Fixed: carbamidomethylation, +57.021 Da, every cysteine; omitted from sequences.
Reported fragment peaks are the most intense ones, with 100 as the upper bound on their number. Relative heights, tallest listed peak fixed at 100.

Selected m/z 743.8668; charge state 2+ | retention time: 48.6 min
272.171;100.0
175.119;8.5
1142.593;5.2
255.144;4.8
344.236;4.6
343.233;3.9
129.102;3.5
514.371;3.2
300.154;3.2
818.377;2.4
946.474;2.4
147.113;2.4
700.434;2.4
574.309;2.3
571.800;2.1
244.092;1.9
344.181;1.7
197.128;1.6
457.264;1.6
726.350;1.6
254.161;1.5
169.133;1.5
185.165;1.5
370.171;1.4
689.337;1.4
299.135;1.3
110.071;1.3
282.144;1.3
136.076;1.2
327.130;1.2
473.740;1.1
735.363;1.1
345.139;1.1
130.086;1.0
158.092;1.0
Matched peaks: 158.09: y1-NH3; 175.12: y1; 244.09: b2; 327.13: b3-H2O; 345.14: b3; 473.74: y7²⁺; 571.80: y9²⁺; 574.31: y4; 689.34: y5; 818.38: y6; 946.47: y7; 1142.59: y9
What it could be:
1) [+27.9949]-TNTPVKEDWNVR (confidence 85%)
Elemental formula: C64H99N19O22
Monoisotopic mass: 1485.7212 Da
Precursor mass error: -1.5 ppm
Bonds covered: 7 of 11
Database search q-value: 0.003
Neutral mass: 1485.719 Da

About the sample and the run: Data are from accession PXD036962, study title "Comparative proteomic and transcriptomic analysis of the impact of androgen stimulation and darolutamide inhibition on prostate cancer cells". Species: Homo sapiens. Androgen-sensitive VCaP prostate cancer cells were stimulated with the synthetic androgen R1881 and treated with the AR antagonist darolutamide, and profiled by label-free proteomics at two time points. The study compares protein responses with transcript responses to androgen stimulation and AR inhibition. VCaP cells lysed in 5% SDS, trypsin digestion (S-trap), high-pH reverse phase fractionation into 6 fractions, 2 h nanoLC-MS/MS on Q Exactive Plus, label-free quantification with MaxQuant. Sample details: strain: VCaP; material: prostate cancer cell line. Proteins were subjected to digestion with trypsin. Instrument: Q Exactive Plus; fragmentation: HCD.